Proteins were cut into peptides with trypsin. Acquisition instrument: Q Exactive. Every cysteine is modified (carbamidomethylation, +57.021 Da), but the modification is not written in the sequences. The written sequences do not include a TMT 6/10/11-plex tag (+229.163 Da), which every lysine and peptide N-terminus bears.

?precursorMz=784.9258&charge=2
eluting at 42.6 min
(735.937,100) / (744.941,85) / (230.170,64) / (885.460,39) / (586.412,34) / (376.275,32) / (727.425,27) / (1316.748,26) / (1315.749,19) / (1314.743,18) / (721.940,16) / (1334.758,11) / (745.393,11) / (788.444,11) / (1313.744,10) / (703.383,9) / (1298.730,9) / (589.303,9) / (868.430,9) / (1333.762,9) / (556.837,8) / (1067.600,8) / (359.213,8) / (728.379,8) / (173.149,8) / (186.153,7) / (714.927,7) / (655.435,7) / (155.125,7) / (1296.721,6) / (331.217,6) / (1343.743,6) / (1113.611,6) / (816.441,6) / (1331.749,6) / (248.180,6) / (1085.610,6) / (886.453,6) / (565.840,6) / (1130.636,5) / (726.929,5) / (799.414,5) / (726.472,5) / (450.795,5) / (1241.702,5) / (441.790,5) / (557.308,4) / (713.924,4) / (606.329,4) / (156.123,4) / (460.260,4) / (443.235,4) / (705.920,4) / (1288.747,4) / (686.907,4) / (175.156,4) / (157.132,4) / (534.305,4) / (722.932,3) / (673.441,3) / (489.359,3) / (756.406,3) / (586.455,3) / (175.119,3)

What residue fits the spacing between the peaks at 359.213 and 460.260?
A residue mass of 101.048, that of threonine (T), matches the observed gap of 101.047.

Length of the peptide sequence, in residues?
Peptide length = 9 residues.

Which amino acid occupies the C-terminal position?
Lysine, written K.

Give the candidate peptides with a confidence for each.
ETERAS[Phospho]PIK
Confidence in the match: 99%

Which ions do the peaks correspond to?
376.275 y1 | 489.359 y2 | 586.412 y3 | 359.213 b1 | 460.260 b2 | 589.303 b3 | 816.441 b5 | 655.435 y4-98 | 726.472 y5-98 | 441.790 y6-98^2 | 556.837 y8-98^2 | 728.379 b4-17 | 799.414 b5-17 | 885.460 b6-98 | 443.235 b6-98^2 | 331.217 a1 | 788.444 a5 | 735.937 precursor-98^2 | 230.170 cleaved tag

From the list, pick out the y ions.
y1, y2 and y3.

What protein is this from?
Microtubule-associated protein 4 (MAP4, P27816), residues 353 to 361.